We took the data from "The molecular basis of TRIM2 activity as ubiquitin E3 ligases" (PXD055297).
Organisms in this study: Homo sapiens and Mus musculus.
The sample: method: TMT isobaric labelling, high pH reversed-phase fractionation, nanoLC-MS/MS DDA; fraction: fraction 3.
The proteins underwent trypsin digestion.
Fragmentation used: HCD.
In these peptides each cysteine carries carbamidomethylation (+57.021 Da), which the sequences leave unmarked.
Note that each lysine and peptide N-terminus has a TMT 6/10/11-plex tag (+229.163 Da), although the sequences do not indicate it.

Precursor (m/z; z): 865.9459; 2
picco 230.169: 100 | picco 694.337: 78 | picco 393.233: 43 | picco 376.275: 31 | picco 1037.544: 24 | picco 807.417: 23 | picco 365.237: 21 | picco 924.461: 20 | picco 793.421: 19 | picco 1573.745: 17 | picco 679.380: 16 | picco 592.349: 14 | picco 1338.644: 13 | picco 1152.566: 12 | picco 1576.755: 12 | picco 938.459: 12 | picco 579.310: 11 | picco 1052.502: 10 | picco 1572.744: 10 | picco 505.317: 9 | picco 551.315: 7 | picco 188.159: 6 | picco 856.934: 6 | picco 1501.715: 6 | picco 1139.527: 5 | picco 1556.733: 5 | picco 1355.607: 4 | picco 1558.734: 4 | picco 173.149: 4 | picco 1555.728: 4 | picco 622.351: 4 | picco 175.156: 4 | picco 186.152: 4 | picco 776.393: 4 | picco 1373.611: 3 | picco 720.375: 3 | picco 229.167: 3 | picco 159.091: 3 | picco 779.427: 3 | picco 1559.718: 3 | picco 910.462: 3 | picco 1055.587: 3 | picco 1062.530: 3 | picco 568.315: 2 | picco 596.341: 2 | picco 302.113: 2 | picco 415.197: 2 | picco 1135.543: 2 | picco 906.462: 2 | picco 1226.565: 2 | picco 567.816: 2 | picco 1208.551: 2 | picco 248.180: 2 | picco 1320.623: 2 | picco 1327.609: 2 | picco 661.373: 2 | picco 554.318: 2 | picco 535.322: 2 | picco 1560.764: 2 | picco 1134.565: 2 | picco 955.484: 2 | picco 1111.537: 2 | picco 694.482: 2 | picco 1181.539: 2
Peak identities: 376.275: y1, 505.317: y2, 592.349: y3, 679.380: y4, 793.421: y5, 924.461: y6, 1037.544: y7, 1152.566: y8, 1338.644: y9, 393.233: b1, 579.310: b2, 694.337: b3, 807.417: b4, 938.459: b5, 1052.502: b6, 1139.527: b7, 1226.565: b8, 1355.607: b9, 661.373: y4-H2O, 776.393: y5-NH3, 1134.565: y8-H2O, 1135.543: y8-NH3, 1208.551: b8-H2O, 365.237: a1, 551.315: a2, 779.427: a4, 910.462: a5, 1111.537: a7, 1327.609: a9, 856.934: parent-H2O²⁺, 302.113: int WD, 415.197: int WDL, 159.091: imm W, 230.169: tag ion
Rank 1: YWDLMNSSEK
Confidence: 99%
Chemical formula: C72[13C]8H121N15[15N]2O23S
Calculated mass: 1729.8751 Da
Backbone bonds with an ion: 9 of 9
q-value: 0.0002
Protein: GTP-binding protein 4 (Gtpbp4, Q99ME9)
Location: 416-425
Neutral mass: 1729.877 Da
Residues the ladder does not order: none